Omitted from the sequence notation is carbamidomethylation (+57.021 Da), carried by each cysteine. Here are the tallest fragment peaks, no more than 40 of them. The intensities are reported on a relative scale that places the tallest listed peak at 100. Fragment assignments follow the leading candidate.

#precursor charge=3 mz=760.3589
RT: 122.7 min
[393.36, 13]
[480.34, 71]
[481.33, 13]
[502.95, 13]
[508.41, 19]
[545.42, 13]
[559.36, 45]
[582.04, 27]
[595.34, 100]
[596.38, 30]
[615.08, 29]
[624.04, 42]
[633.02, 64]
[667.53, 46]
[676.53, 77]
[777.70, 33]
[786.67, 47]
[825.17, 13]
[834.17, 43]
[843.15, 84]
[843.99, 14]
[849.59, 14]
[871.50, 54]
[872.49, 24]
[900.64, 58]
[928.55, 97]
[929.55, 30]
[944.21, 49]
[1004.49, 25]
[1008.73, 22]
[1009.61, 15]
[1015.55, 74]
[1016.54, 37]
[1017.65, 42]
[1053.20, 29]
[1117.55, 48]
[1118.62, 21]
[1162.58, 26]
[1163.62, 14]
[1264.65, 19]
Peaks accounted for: 393.36 (y3) | 480.34 (y4) | 481.33 (y4+i) | 502.95 (b9^2) | 508.41 (y9^2) | 545.42 (b5) | 559.36 (b10^2) | 582.04 (y10^2) | 595.34 (y5) | 596.38 (y5+i) | 624.04 (b11-H2O^2) | 633.02 (b11^2) | 667.53 (b12-H2O^2) | 676.53 (b12^2) | 786.67 (b14^2) | 834.17 (b15-H2O^2) | 843.15 (b15^2) | 871.50 (y7) | 872.49 (y7+i) | 900.64 (b16^2) | 928.55 (y8) | 929.55 (y8+i) | 944.21 (b17^2) | 1004.49 (b9) | 1008.73 (b18-H2O^2) | 1015.55 (y9) | 1016.54 (y9+i) | 1017.65 (b18^2) | 1053.20 (b19^2 or y19-H2O^2) | 1117.55 (b10) | 1118.62 (b10+i) | 1162.58 (y10) | 1163.62 (y10+i) | 1264.65 (b11)
Possible sequences: {"RTADTTQDDLFSGYLDSFAR": "firm, 99%"}
Calculated monoisotopic mass: 2278.0502 Da | Error: +2.0 ppm | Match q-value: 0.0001 | Protein: Tail-specific protease (B9G79_13740, A0A1Z3NAS6)

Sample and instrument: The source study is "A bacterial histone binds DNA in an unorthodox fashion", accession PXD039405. Recorded for this sample: organism: Bdellovibrio bacteriovorus; material: cells; extract: sucrose gradient top fraction (soluble cytosolic proteins); method: LTQ Orbitrap Velos, CID, 120 min stepped gradient. The peptides come from proteins digested with trypsin. The fragments were produced by CID. Fragment tolerance: 0.5 m/z.